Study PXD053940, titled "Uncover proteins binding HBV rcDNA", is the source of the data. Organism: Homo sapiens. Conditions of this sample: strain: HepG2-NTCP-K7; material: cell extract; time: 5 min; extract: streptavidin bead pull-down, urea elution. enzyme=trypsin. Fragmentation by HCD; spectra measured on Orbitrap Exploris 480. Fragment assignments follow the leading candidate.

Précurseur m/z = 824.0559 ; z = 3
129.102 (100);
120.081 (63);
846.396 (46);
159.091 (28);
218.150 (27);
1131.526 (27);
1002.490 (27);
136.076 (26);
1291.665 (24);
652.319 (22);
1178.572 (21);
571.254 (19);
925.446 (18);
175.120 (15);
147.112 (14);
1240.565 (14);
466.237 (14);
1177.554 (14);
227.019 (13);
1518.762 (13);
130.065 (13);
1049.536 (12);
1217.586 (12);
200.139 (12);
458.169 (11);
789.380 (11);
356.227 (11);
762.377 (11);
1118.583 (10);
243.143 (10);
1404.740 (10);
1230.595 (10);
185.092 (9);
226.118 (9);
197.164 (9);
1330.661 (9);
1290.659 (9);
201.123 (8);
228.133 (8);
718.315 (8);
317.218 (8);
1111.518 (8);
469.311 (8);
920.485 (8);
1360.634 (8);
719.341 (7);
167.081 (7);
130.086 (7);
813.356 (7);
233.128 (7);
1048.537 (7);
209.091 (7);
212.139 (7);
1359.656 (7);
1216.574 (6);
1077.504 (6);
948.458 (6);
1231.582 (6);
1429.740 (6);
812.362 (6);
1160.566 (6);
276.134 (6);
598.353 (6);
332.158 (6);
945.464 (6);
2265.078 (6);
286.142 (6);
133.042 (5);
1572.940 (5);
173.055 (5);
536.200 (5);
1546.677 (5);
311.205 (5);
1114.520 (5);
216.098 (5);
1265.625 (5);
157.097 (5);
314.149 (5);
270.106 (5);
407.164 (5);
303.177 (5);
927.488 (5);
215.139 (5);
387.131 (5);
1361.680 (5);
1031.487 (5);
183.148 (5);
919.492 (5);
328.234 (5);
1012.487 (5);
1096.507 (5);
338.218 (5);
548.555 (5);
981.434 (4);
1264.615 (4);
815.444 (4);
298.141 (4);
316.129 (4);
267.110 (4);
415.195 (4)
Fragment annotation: 136.076 is immonium Y, 159.091 is immonium W, 175.120 is y1, 233.128 is a2, 270.106 is int PGD, 286.142 is int VEG, 303.177 is y2, 407.164 is int PGDH, 415.195 is y6-NH3++, 466.237 is y3, 652.319 is y4, 789.380 is y5, 812.362 is b7, 846.396 is y6, 925.446 is b8, 945.464 is y7, 1002.490 is y8, 1096.507 is y18-H2O++, 1111.518 is b9, 1114.520 is y9-NH3, 1131.526 is y9, 1230.595 is y10, 1240.565 is b10, 1359.656 is y11
Top candidate: YPGDHELLWEVEGVGHWYQR, probability 0.99
Modified residues: none | Elemental formula: C115H156N30O32 | Theoretical neutral mass: 2469.1502 Da | Bonds covered: 13 of 19 | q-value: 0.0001 | Protein match: Soluble lamin-associated protein of 75 kDa (FAM169A, Q9Y6X4) | Organism: Homo sapiens | Precursor neutral mass: 2469.146 Da
Likely interfering peptide: KNILEESLC(cam)ELVAK, charge 2, m/z 823.45; its peaks: 147.112 is y1, 218.150 is y2, 243.143 is b2, 317.218 is y3, 356.227 is b3, 469.311 is b4, 598.353 is b5, 919.492 is y8, 1048.537 is y9, 1290.659 is y11